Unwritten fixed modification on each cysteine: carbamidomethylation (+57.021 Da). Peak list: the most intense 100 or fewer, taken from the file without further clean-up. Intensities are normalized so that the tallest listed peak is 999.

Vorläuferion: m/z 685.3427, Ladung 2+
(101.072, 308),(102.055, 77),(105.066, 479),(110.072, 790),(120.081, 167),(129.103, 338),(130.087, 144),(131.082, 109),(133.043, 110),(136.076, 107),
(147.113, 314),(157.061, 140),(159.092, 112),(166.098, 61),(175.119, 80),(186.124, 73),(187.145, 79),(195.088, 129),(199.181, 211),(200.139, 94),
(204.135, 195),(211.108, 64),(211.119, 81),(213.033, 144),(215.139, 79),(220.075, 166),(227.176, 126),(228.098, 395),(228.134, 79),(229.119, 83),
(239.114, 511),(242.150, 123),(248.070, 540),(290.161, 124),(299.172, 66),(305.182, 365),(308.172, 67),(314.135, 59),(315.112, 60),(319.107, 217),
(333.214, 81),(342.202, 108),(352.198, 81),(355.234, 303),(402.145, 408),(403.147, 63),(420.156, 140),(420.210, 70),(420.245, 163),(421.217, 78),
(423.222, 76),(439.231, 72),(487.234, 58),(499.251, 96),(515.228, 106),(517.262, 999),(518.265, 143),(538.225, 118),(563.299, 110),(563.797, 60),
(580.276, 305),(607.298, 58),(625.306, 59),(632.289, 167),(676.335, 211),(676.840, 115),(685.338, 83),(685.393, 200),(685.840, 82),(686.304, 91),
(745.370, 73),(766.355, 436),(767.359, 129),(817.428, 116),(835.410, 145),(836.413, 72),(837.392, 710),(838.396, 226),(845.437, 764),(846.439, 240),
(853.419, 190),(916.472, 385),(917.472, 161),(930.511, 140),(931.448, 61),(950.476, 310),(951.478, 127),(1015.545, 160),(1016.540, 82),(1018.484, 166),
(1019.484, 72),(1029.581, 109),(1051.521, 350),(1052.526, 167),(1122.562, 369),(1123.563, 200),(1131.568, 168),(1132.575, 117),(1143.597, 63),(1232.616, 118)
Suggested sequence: HTLSWIDPDTGK
Est. probability: 0.99
Modified residues: none
Chemical formula: C61H92N16O20
Error: +2.5 ppm
Bond coverage: 11 of 11
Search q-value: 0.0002
From protein: Succinate dehydrogenase [ubiquinone] flavoprotein subunit, mitochondrial (LOC116293155, A0A6P8HUS3)
Measured neutral mass: 1368.671 Da
Assigned peaks:
110.072 imm. H
129.103 y1-H2O+
130.087 y1-NH3+
147.113 y1+
159.092 imm. W
186.124 y2-H2O+
204.135 y2+
211.119 a2+
239.114 b2+
305.182 y3+
314.135 int PDT
352.198 b3+
420.210 y4+
421.217 b4-H2O+
439.231 b4+
499.251 y5-H2O+
517.262 y5+
518.265 y5+ isotope
607.298 b5-H2O+
625.306 b5+
632.289 y6+
676.335 p-H2O++
676.840 p-H2O++ isotope
685.338 p++
685.840 p++ isotope
745.370 y7+
835.410 b7-H2O+
836.413 b7-H2O+ isotope
853.419 b7+
931.448 y8+
950.476 b8+
951.478 b8+ isotope
1018.484 y9+
1019.484 y9+ isotope
1131.568 y10+
1132.575 y10+ isotope
1232.616 y11+

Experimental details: The sample derives from Actinia fragacea. The proteins underwent trypsin digestion. Recorded with HCD fragmentation (instrument: Q Exactive HF).